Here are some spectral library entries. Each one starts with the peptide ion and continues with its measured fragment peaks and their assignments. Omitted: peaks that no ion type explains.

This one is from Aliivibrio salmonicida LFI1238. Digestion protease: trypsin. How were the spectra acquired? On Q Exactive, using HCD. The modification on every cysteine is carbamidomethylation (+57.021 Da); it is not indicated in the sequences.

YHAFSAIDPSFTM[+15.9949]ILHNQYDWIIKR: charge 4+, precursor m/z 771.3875
1. 219.112 -> I=7.40 int AF
2. 229.118 -> I=19.04 int ID
3. 273.134 -> I=12.82 a2
4. 282.108 -> I=10.09 int DPS-H2O
5. 288.134 -> I=12.63 int AFS-H2O
6. 300.119 -> I=7.24 int DPS
7. 301.129 -> I=100.00 b2
8. 303.213 -> I=10.82 y2
9. 306.145 -> I=7.64 int AFS
10. 372.166 -> I=60.40 b3
11. 416.298 -> I=23.39 y3
12. 519.235 -> I=13.62 b4
13. 529.382 -> I=16.60 y4
14. 588.256 -> I=10.03 b5-H2O
15. 606.265 -> I=11.51 b5
16. 649.308 -> I=10.70 a6
17. 659.294 -> I=29.76 b6-H2O
18. 677.303 -> I=72.51 b6
19. 686.859 -> I=17.88 y10 2+
20. 715.461 -> I=46.41 y5
21. 726.709 -> I=14.60 y17 3+
22. 727.043 -> I=21.44 y17 3+ 13C
23. 743.404 -> I=10.04 y11 2+
24. 762.394 -> I=7.78 a7
25. 790.388 -> I=23.01 b7
26. 799.943 -> I=6.47 y12 2+
27. 800.444 -> I=6.97 y12 2+ 13C
28. 830.487 -> I=18.47 y6
29. 841.461 -> I=7.46 y13-CH4SO 2+
30. 873.463 -> I=8.17 y13 2+
31. 891.985 -> I=14.16 y14-CH4SO 2+
32. 905.414 -> I=46.14 b8
33. 923.984 -> I=18.14 y14 2+
34. 965.520 -> I=13.64 y15-CH4SO 2+
35. 993.551 -> I=15.83 y7
36. 997.519 -> I=15.32 y15 2+
37. 1009.036 -> I=13.05 y16-CH4SO 2+
38. 1041.036 -> I=14.66 y16 2+
39. 1057.563 -> I=24.49 y17-CH4SO 2+
40. 1071.486 -> I=7.47 b10-H2O
41. 1081.056 -> I=8.48 y17-NH3 2+
42. 1089.566 -> I=26.25 y17 2+
43. 1121.610 -> I=12.79 y8
44. 1147.075 -> I=6.67 y18 2+
45. 1235.652 -> I=32.25 y9
46. 1372.712 -> I=31.67 y10
47. 1485.796 -> I=17.14 y11
Probability: 99%

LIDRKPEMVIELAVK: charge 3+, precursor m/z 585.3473
1. 129.102 -> I=48.80 y1-H2O
2. 130.086 -> I=46.48 y1-NH3
3. 147.113 -> I=67.72 y1
4. 185.165 -> I=13.02 int VI-CO
5. 199.108 -> I=6.57 int PE-CO
6. 199.180 -> I=100.00 a2
7. 213.160 -> I=8.95 int VI
8. 215.139 -> I=14.11 int IE-CO
9. 227.103 -> I=12.98 int PE
10. 227.175 -> I=24.11 b2
11. 243.134 -> I=23.65 int IE
12. 246.181 -> I=31.45 y2
13. 314.171 -> I=10.16 int ELA
14. 317.218 -> I=18.32 y3
15. 342.202 -> I=9.12 b3
16. 356.218 -> I=10.01 int IEL
17. 358.143 -> I=6.24 int PEM
18. 413.238 -> I=7.15 int ELAV
19. 427.254 -> I=10.47 int IELA
20. 430.302 -> I=16.49 y4
21. 492.271 -> I=10.64 b8 2+
22. 541.805 -> I=14.11 b9 2+
23. 559.345 -> I=18.68 y5
24. 598.350 -> I=10.88 b10 2+
25. 626.398 -> I=17.30 b5
26. 662.868 -> I=30.37 b11 2+
27. 672.429 -> I=33.45 y6
28. 706.919 -> I=5.40 y12 2+
29. 719.411 -> I=10.55 b12 2+
30. 754.928 -> I=5.31 b13 2+
31. 755.429 -> I=6.86 y13-H2O 2+
32. 764.431 -> I=23.40 y13 2+
33. 771.496 -> I=16.39 y7
34. 820.973 -> I=12.57 y14 2+
35. 852.495 -> I=8.59 b7
36. 902.537 -> I=9.33 y8
37. 983.535 -> I=9.41 b8
Probability: 99%